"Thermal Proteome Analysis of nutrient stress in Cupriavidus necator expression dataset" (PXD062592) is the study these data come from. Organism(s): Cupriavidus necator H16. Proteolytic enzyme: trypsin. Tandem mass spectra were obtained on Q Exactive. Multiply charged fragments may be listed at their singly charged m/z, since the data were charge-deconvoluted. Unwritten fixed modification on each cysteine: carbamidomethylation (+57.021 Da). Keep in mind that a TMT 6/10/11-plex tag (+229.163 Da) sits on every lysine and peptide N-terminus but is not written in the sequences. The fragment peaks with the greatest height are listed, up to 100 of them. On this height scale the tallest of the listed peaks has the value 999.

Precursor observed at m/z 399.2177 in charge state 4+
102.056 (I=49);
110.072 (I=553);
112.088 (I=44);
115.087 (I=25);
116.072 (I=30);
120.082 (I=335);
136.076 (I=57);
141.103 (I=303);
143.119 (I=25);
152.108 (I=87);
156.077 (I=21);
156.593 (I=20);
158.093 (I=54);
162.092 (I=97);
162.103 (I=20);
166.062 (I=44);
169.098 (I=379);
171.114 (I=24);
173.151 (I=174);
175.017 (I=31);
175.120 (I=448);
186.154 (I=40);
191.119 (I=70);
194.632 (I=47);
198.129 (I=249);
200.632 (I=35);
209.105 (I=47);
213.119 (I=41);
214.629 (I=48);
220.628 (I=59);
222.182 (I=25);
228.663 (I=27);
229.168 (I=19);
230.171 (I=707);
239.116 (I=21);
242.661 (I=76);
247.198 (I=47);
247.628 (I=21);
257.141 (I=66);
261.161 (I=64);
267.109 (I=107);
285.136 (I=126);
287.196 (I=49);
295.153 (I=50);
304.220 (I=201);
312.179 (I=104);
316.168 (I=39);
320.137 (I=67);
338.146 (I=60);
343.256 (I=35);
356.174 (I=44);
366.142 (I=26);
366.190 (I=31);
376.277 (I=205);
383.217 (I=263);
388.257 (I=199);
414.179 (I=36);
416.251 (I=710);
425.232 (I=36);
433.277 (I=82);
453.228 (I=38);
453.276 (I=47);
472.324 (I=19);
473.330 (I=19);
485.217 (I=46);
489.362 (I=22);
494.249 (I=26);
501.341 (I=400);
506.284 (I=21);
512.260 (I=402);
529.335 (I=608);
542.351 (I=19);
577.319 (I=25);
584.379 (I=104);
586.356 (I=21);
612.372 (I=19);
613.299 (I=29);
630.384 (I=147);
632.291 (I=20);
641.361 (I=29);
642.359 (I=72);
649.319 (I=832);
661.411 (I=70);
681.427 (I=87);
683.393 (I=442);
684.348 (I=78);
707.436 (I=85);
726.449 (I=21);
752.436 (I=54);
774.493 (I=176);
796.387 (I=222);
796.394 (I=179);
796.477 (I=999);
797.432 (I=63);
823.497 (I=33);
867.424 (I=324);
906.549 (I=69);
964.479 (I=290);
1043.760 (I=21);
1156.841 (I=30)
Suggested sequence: WLTPAFHEAHR
P(correct): 99%
Modifications: only the fixed ones; Monoisotopic mass: 1592.8415 Da; Backbone bonds with an ion: 10 of 10; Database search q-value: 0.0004; Protein match: Alpha/beta fold hydrolase (H16_A0147, Q0KFC2); Residues: 163-173; Residues whose order the peaks leave open: none
What each peak is: 102.056: Imm-E; 110.072: Imm-H; 112.088: Imm-R-NH3; 120.082: Imm-F; 141.103: int. PA-CO; 156.593: y2++; 158.093: y1-NH3; 169.098: int. PA; 175.120: y1; 209.105: int. AH; 230.171: cleaved tag; 239.116: int. HE-CO; 247.628: y4-H2O++; 257.141: int. FH-CO; 267.109: int. HE; 285.136: int. FH; 295.153: y2-NH3; 312.179: y2; 316.168: int. PAF; 320.137: int. HEA-H2O; 338.146: int. HEA; 356.174: int. AFH; 366.190: y3-NH3; 383.217: y3; 388.257: a1; 414.179: int. FHE; 416.251: b1; 453.228: int. PAFH; 485.217: int. AFHE; 494.249: y4-H2O; 501.341: a2; 512.260: y4; 529.335: b2; 612.372: b3-H2O; 630.384: b3; 632.291: y5-NH3; 649.319: y5; 796.387: y6; 797.432: parent++; 867.424: y7; 964.479: y8